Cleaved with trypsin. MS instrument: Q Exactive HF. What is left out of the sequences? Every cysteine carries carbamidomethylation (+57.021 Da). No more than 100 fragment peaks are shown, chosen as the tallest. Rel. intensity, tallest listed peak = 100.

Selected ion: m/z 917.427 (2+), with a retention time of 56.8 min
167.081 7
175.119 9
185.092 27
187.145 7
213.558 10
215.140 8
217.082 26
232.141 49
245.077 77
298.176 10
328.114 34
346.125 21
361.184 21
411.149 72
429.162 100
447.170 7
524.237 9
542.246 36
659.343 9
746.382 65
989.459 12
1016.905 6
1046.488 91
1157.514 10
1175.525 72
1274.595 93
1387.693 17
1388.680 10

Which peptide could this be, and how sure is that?
  DETTIVEGAGDSGQIEGR, probability 0.99

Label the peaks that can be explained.
175.12 y1 | 187.15 int. TI-28 | 215.14 int. TI | 217.08 a2 | 232.14 y2 | 245.08 b2 | 328.11 b3-18 | 346.13 b3 | 361.18 y3 | 429.16 b4-18 | 447.17 b4 | 542.25 b5-18 | 659.34 y6 | 746.38 y7 | 989.46 y10 | 1046.49 y11 | 1157.51 b12-18 | 1175.53 b12 | 1274.60 y13 | 1387.69 y14